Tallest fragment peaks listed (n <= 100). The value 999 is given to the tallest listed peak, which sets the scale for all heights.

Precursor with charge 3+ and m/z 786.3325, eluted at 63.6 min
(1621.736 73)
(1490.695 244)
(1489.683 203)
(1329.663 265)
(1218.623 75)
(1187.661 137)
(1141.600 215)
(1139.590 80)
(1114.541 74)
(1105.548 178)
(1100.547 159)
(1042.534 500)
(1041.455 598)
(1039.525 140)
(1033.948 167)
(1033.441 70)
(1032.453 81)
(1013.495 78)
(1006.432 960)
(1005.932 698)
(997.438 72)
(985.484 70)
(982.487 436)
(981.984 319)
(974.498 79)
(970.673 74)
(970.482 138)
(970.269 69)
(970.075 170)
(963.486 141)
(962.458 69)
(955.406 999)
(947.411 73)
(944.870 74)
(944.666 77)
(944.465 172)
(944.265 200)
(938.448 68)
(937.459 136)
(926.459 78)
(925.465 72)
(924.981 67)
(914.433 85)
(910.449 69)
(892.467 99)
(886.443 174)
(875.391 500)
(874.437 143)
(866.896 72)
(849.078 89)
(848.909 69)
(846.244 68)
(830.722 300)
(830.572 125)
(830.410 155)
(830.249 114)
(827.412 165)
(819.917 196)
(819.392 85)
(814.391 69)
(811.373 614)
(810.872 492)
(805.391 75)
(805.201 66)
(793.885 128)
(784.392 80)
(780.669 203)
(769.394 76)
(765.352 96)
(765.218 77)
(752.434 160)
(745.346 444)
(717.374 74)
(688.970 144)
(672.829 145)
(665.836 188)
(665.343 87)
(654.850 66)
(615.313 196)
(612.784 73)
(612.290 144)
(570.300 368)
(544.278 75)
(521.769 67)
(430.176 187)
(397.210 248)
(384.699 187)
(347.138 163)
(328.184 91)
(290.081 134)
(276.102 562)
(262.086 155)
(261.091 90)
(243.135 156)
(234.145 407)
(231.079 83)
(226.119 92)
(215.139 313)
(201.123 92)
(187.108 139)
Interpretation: SGMATC(+57.02)EMC(+57.02)GMVGVRDAFYSK (confidence 99%)
Molecular formula: C96H153N27O32S5; Share of listed intensity explained: 48%; Cleavages seen: 14 of 20; Protein's organism: Homo sapiens; Neutral mass: 2355.976 Da; Order not shown by the fragments: S1-M3, G10-M11, G13-V14, R15-D16, S20-K21
Labelled peaks: 234.145 (y2), 397.210 (y3), 544.278 (y4), 615.313 (y5), 886.443 (y7), 1042.534 (y9), 521.769 (y9²⁺), 1141.600 (y10), 1329.663 (y12), 1489.683 (y13), 745.346 (y13²⁺), 810.872 (y14²⁺), 875.391 (y15²⁺), 955.406 (y16²⁺), 1005.932 (y17²⁺), 1041.455 (y18²⁺), 276.102 (b3), 347.138 (b4), 1032.453 (y18-H2O²⁺), 430.176 (b5-H2O), 811.373 (y14²⁺+i), 1006.432 (y17²⁺+i), 1490.695 (y13+i)

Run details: The biological material was derived from Homo sapiens. Sample conditions: strain: U2OS; treatment: hydroxyurea; time: 24 h; extract: His10-SUMO-2 conjugate purification (denaturing). Digestion enzyme: trypsin. Fragmentation type: HCD.